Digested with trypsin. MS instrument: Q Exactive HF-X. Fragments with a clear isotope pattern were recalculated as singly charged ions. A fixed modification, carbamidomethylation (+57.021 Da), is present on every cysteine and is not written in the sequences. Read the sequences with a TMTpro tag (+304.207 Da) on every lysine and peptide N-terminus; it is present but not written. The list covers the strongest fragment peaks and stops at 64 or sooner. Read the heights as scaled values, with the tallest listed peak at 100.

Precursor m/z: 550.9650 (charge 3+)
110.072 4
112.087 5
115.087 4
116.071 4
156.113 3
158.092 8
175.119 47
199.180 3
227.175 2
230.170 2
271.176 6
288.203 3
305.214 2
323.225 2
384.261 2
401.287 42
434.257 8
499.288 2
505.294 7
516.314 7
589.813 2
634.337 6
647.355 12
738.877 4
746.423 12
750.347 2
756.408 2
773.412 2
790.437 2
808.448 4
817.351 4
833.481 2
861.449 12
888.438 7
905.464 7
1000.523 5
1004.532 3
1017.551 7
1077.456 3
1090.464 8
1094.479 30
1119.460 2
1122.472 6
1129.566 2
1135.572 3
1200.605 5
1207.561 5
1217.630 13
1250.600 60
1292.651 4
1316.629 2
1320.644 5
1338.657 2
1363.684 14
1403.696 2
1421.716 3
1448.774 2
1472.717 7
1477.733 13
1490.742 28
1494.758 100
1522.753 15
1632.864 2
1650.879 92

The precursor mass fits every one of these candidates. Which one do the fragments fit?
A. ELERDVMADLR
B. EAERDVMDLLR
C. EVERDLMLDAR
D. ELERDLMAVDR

EAERDVMDLLR, option B. The b and y ion matches total 6 for A, 18 for B, 4 for C and 4 for D.

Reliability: confident
Assignments:
imm(R-NH3) 112.087
y1-NH3 158.092
y1 175.119
internal LL-CO 199.180
internal LL 227.175
y2-NH3 271.176
y2 288.203
cleaved tag 305.214
y3-NH3 384.261
y3 401.287
b1 434.257
y4-NH3 499.288
b2 505.294
y4 516.314
b3 634.337
y5 647.355
y6 746.423
b4-NH3 773.412
b4 790.437
y7 861.449
b5-NH3 888.438
b5 905.464
y8-NH3 1000.523
b6 1004.532
y8 1017.551
y9-NH3 1129.566
b7 1135.572
y10-NH3 1200.605
y10 1217.630
b8 1250.600
b9 1363.684
precursor 1650.879